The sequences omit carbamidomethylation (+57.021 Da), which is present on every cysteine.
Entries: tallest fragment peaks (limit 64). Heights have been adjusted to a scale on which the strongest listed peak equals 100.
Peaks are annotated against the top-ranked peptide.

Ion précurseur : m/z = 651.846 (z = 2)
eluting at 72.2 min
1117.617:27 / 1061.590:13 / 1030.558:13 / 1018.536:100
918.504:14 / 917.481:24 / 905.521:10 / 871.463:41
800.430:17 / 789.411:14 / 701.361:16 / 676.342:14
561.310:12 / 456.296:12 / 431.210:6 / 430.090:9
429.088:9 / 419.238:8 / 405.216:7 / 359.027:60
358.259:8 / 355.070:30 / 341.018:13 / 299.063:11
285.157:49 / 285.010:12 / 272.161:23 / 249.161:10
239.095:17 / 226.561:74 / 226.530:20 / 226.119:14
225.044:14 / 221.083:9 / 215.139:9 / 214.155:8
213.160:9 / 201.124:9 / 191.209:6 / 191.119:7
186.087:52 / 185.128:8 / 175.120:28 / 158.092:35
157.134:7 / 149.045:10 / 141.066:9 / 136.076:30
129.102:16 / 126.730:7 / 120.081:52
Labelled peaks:
y1 +R: 175.120
y5: 701.361
y6 +V: 800.430
y7 +A: 871.463
y8 +F: 1018.536
y9 +V: 1117.617
b2 +NA: 186.087
b3 +V: 285.157
a2: 158.092
int. SI: 201.124
imm(F): 120.081
imm(Y): 136.076
Candidate sequences:
1) NAVFAVYSIYR: near certain
Modifications: none; Chemical formula: C62H91N15O16; Theoretical neutral mass: 1301.6768 Da; Share of listed intensity explained: 44%; Bonds covered: 6 of 10; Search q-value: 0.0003; Precursor neutral mass: 1301.677 Da; Residues whose order the peaks leave open: N1-A2, Y7-Y10
Likely also present: SAIIQIDAAPFR (2+), giving b3 272.161, y3 419.238, y6 676.342, y8 917.481

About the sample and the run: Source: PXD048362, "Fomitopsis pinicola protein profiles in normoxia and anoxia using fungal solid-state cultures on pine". The sample analysed here came from Fomitopsis pinicola. The protein sample was treated with trypsin for digestion. The data come from Orbitrap Exploris 480.